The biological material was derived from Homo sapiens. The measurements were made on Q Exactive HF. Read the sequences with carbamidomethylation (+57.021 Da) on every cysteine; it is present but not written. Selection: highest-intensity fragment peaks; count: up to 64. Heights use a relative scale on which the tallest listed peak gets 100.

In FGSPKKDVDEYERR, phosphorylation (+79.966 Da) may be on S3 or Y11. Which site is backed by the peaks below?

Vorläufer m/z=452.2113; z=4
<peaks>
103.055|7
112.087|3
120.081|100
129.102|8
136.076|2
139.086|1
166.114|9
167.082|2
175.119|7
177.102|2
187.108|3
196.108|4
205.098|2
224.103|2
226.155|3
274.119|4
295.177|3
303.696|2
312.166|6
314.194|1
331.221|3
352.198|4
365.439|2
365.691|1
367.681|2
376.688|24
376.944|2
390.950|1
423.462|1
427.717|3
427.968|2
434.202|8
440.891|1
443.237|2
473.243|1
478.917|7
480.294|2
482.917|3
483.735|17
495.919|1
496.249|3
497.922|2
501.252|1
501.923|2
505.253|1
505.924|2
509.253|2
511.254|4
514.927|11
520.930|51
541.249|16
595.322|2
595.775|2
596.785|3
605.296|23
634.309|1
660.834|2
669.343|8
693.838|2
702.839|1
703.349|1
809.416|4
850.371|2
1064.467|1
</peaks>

The site is S3, and the peptide is written FGS(ph)PKKDVDEYERR. Looking at y5²⁺ at 376.688, y7²⁺ at 483.735 and y9²⁺ at 605.296, the match is with S3, not with Y11.

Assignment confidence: high, 99%
Peak labels:
- 175.119: y1
- 331.221: y2
- 166.114: y2²⁺
- 312.166: y4²⁺
- 376.688: y5²⁺
- 434.202: y6²⁺
- 483.735: y7²⁺
- 541.249: y8²⁺
- 605.296: y9²⁺
- 669.343: y10²⁺
- 478.917: y11³⁺
- 205.098: b2
- 314.194: y2-NH3
- 443.237: y3-NH3
- 367.681: y5-H2O²⁺
- 850.371: y6-NH3
- 1064.467: y8-NH3
- 596.785: y9-NH3²⁺
- 660.834: y10-NH3²⁺
- 274.119: b3-H3PO4
- 177.102: a2
- 427.717: precursor-H3PO4⁴⁺
- 226.155: internal-PK
- 112.087: Imm-R-NH3
- 120.081: Imm-F
- 136.076: Imm-Y
- 427.968: precursor-H3PO4⁴⁺ M+1